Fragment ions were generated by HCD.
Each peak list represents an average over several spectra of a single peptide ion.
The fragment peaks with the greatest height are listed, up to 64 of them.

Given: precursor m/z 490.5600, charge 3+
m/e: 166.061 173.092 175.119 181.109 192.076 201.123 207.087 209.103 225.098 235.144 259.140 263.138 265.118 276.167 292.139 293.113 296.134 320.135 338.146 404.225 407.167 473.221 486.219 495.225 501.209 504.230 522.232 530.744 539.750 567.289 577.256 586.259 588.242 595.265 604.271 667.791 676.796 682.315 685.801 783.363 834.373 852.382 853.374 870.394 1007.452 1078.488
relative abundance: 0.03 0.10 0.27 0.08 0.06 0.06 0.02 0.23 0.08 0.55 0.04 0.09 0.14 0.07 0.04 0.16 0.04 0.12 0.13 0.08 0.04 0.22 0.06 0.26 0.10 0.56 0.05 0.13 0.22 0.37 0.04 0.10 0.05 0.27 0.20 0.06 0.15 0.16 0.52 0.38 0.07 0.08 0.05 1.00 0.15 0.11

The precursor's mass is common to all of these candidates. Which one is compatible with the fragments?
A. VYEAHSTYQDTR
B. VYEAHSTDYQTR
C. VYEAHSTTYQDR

B
b and y ion matches: 12 for A, 14 for B and 11 for C.

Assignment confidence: 99%
Peak annotations:
175.119 y1+
276.167 y2+
404.225 y3+
567.289 y4+
682.315 y5+
783.363 y6+
870.394 y7+
1007.452 y8+
504.230 y8++
1078.488 y9+
539.750 y9++
604.271 y10++
685.801 y11++
263.138 b2+
259.140 y2-NH3+
852.382 y7-H2O+
853.374 y7-NH3+
495.225 y8-H2O++
530.744 y9-H2O++
595.265 y10-H2O++
676.796 y11-H2O++
235.144 a2+
181.109 int(AH-CO)
207.087 int(HS-H2O)
209.103 int(AH)
225.098 int(HS)
265.118 int(YE-CO)
293.113 int(YE)
296.134 int(AHS)
320.135 int(EAH-H2O)
338.146 int(EAH)
501.209 int(YEAH)